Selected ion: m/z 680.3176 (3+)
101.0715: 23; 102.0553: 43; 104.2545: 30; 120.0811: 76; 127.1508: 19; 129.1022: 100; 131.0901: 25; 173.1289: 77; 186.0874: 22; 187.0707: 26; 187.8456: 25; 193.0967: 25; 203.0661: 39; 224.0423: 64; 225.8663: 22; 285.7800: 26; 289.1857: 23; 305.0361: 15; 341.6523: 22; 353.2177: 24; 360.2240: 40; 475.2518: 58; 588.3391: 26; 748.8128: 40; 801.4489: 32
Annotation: y3 (289.19), y4 (360.22), y5 (475.25), y6 (588.34), y8 (801.45), b2 (203.07), y1-H2O (129.10), Imm-E (102.06), Imm-F (120.08)
Proposed sequence: SDFKMDEGEGAANVIDAAAK
Probability: 90%
Competing matches: none close
Modifications: none
Elemental formula: C85H135N23O33S
Share of listed intensity explained: 47%
Bond coverage: 6 of 19
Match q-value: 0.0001
From protein: Uncharacterized transporter YutK (yutK, O32115)
Precursor neutral mass: 2037.931 Da
Order not fixed by the main ion series: S1-D2, F3-A12, N13-V14, A18-K20

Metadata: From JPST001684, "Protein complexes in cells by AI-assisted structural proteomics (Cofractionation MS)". Species: Bacillus subtilis subsp. subtilis str. 168. Experimental condition: strain: 168. Proteins were subjected to digestion with trypsin. Instrument: Q Exactive.